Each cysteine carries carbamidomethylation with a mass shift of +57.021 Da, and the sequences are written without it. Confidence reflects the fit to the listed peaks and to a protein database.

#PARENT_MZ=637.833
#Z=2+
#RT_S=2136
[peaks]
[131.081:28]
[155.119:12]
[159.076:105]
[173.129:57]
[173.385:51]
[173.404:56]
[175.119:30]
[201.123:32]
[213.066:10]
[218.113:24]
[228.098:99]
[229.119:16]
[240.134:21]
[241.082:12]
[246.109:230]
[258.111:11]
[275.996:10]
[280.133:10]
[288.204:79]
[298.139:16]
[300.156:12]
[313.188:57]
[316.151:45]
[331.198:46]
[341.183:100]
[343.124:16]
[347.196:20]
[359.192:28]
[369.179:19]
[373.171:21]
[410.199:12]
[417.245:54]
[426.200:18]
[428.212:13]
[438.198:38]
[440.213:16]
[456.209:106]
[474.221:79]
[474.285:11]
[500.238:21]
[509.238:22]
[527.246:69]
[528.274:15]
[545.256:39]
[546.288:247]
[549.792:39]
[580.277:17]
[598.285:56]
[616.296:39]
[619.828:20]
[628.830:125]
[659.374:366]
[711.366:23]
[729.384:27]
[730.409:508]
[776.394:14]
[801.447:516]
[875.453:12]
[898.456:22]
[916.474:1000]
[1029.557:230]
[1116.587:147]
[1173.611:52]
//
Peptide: TGSLDAALEELR (0.99)
Calculated mass: 1273.6514 Da | Intensity explained: 90% | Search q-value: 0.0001 | Protein match: Gluconeogenesis factor (FEAC_13550, A0A0D8FUA0) | Protein positions: 99-110 | Taxon: Ferrimicrobium acidiphilum | Precursor neutral mass: 1273.651 Da | Order taken from the database: none
Fragment annotation: 131.081 is a2; 159.076 is b2; 173.129 is internal SL-CO; 175.119 is y1; 201.123 is internal SL; 218.113 is a3; 228.098 is b3-H2O; 229.119 is internal LD; 246.109 is b3; 258.111 is internal DAA; 288.204 is y2; 298.139 is internal SLD-H2O; 300.156 is internal LDA; 316.151 is internal SLD; 331.198 is a4; 341.183 is b4-H2O; 359.192 is b4; 373.171 is internal GSLD; 417.245 is y3; 456.209 is b5-H2O; 474.221 is b5; 527.246 is b6-H2O; 528.274 is y4-H2O; 545.256 is b6; 546.288 is y4; 549.792 is y10-H2O(2+); 598.285 is b7-H2O; 616.296 is b7; 628.830 is precursor-H2O(2+); 659.374 is y5; 711.366 is b8-H2O; 729.384 is b8; 730.409 is y6; 801.447 is y7; 898.456 is y8-H2O; 916.474 is y8; 1029.557 is y9; 1116.587 is y10; 1173.611 is y11

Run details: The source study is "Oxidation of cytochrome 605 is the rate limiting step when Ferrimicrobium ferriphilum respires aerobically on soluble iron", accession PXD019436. organism=Ferrimicrobium acidiphilum DSM 19497. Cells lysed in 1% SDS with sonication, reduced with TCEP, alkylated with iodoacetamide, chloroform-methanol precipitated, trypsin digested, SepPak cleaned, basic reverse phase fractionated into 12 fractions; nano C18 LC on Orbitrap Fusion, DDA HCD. Experimental condition: run type: fraction series; strain: DSM 19497; material: cells; fraction: basic reverse phase fraction 06. Cleaved with trypsin. Note that the data were acquired on Orbitrap Fusion with HCD fragmentation.